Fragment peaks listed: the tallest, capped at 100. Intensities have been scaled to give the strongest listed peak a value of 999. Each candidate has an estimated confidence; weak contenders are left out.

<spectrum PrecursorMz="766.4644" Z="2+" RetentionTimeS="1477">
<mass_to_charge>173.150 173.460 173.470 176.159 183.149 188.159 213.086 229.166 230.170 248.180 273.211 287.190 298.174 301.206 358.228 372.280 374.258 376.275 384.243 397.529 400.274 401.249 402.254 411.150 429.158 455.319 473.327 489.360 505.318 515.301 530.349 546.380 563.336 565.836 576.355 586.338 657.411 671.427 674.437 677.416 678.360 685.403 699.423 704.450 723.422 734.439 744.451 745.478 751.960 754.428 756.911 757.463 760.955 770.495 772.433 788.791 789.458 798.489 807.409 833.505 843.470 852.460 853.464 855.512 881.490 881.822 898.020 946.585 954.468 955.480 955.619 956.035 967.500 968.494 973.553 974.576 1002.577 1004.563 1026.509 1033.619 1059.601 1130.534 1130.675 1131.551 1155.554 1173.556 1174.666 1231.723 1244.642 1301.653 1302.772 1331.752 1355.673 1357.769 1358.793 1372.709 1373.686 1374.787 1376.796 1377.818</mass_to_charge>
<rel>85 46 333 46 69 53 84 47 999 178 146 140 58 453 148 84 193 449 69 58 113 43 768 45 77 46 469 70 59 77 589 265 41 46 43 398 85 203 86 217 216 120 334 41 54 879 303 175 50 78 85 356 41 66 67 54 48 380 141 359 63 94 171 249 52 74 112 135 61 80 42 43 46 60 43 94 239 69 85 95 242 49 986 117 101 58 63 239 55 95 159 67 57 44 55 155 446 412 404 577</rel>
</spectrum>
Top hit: [+229.1629]-ATPSLVGFGPK[+229.1629] (confidence 99%)
Mass error: -2.2 ppm; Matched intensity: 55%; Cleavages seen: 10 of 10; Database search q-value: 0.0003; Order not fixed by the main ion series: none
Labelled peaks: {"376.28": "y(1)", "473.33": "y(2)", "530.35": "y(3)", "677.42": "y(4)", "734.44": "y(5)", "833.51": "y(6)", "946.59": "y(7)", "1033.62": "y(8)", "1130.68": "y(9)", "565.84": "y(9)++", "1231.72": "y(10)", "301.21": "b(1)", "402.25": "b(2)", "586.34": "b(4)", "699.42": "b(5)", "798.49": "b(6)", "855.51": "b(7)", "1002.58": "b(8)", "1059.60": "b(9)", "455.32": "y(2)-H2O", "384.24": "b(2)-H2O", "273.21": "a(1)", "374.26": "a(2)", "671.43": "a(5)", "770.50": "a(6)", "757.46": "parent-H2O++", "298.17": "internal-PSL", "230.17": "cleaved tag"}
Looks chimeric with: [+229.1629]-GIYDEFAEK[+229.1629] (2+), giving b(2) 400.27, y(2) 505.32, b(3) 563.34, y(3) 576.36, b(4) 678.36, y(4) 723.42, b(5) 807.41, y(5) 852.46, b(6) 954.47

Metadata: Taxonomy: Thermochaetoides thermophila. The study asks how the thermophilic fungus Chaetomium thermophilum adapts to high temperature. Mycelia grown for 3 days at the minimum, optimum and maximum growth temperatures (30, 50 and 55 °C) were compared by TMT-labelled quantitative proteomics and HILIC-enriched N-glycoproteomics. Recorded for this sample: strain: CGMCC 3.17990; material: mycelium; medium: CCM medium; time: 3 days growth; temperature: 30, 50 and 55 °C mixed in one TMT set; fraction: 8. Proteolytic enzyme: trypsin. MS instrument: Q Exactive Plus | fragmentation: HCD.